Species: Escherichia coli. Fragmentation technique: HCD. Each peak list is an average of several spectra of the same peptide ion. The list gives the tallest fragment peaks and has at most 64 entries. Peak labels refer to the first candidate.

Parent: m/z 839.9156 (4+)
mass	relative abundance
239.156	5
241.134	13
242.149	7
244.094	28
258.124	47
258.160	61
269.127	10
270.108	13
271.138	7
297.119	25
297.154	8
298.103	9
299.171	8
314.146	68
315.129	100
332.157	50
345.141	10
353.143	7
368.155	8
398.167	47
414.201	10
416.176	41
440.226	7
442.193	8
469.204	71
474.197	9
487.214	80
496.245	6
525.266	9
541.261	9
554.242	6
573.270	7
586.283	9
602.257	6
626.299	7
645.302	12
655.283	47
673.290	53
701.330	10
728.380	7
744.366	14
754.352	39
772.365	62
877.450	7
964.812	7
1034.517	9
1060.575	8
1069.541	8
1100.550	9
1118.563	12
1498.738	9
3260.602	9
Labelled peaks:
332.157: y3 +QAN
315.129: b4
416.176: b5 +T
487.214: b6 +A
673.290: b7 +W
772.365: b8 +V
314.146: y3-H2O
414.201: y4-NH3
297.119: b4-H2O
298.103: b4-NH3
398.167: b5-H2O
469.204: b6-H2O
655.283: b7-H2O
754.352: b8-H2O
645.302: a7
744.366: a8
244.094: internal GAN(+0.98)
258.124: internal AW
299.171: internal VQA
345.141: internal GAN(+0.98)T
474.197: internal N(+0.98)TAW
525.266: internal PSPTAA
Call: AGAN(+0.98)TAWVPSPTAATLHALHYHQTNVQSVQAN, low, 60%